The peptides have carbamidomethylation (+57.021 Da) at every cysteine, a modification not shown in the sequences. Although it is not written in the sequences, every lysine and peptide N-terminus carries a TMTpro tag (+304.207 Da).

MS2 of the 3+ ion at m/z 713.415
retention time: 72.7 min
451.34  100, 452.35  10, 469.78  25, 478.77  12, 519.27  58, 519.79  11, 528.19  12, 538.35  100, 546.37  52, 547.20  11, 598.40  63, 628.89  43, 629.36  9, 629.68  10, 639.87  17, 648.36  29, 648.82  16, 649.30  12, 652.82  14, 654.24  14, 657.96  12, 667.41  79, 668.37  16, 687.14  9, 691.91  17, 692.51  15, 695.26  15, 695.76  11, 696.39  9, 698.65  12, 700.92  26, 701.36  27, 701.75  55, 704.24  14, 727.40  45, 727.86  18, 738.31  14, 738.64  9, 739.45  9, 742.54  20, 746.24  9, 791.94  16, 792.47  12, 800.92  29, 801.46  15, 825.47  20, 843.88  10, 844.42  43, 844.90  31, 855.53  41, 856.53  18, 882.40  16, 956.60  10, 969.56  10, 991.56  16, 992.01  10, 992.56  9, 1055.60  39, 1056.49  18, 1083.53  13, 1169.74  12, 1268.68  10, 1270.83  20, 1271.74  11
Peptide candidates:
- AGIPVITVNSGSAESK | confident
Mods: only the fixed ones | Elemental formula: C81[13C]14H162N20[15N]4O30 | Matched intensity: 61% | Cleavages seen: 12 of 15 | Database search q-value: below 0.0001 | Neutral mass: 2137.223 Da
Peaks accounted for:
451.34 → y1
452.35 → y1+i
519.27 → b8-H2O(2+)
538.35 → y2
546.37 → b3
547.20 → b3+i
628.89 → b10(2+)
648.36 → b11-H2O(2+)
667.41 → y3
668.37 → y3+i
691.91 → b12-H2O(2+)
700.92 → b12(2+)
727.40 → b13-H2O(2+)
738.31 → y4
742.54 → b5
791.94 → b14-H2O(2+)
800.92 → b14(2+)
825.47 → y5
844.42 → b15(2+)
855.53 → b6
856.53 → b6+i
882.40 → y6
956.60 → b7
969.56 → y7
1055.60 → b8
1056.49 → b8+i
1083.53 → y8
1169.74 → b9

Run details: Sample from Streptomyces formicae. The sample: material: whole-cell biomass; medium: SFM agar; time: 5 days growth. The sample was digested using trypsin. Instrument used: Orbitrap Eclipse. Fragmentation used: CID. Fragments were measured at unit resolution, so match them within 0.5 m/z.